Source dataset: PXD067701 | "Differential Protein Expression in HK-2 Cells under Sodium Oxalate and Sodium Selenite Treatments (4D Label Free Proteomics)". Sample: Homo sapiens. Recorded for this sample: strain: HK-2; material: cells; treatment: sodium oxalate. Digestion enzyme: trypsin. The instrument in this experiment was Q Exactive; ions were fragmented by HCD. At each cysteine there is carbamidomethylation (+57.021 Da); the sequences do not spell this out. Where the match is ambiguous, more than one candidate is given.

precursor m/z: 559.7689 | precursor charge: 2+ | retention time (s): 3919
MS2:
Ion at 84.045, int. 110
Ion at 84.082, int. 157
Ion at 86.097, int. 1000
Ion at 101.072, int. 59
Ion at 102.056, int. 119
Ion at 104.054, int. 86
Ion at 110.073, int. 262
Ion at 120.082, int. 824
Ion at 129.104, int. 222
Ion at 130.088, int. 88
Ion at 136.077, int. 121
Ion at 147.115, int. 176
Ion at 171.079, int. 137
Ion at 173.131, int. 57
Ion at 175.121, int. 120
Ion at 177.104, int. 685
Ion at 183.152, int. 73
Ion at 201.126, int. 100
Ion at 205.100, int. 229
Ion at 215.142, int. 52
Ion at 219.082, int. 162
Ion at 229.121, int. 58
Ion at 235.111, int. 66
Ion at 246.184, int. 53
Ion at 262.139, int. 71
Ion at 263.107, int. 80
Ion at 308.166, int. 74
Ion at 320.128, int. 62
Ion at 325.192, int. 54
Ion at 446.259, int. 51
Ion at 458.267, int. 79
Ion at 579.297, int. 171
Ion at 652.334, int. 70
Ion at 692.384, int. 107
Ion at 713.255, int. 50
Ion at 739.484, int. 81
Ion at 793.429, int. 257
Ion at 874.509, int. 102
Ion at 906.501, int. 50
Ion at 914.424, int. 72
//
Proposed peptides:
* GFDFFEASAK | 65%
* something else | 35%
Ions assigned:
147.12,y1
652.33,y6
914.42,y8
205.10,b2
320.13,b3
129.10,y1-H2O
130.09,y1-NH3
201.13,y2-NH3
177.10,a2
84.05,imm E-H2O
84.08,imm K-NH3
102.06,imm E
120.08,imm F